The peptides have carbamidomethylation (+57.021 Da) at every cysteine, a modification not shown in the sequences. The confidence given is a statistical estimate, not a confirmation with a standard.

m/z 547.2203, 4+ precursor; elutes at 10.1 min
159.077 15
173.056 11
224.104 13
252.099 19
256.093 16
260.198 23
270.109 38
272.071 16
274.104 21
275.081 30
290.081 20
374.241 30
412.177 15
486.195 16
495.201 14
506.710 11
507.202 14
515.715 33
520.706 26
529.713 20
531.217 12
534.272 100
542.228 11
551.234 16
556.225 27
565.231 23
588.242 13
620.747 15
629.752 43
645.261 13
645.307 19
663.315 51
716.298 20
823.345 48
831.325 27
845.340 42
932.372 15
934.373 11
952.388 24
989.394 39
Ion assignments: none
What it could be: none found
Precursor neutral mass: 2184.852 Da

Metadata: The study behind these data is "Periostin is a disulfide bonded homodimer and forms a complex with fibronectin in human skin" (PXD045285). Sample from Homo sapiens. Digestion of the proteins employed trypsin. Which instrument and fragmentation? Orbitrap Eclipse and HCD.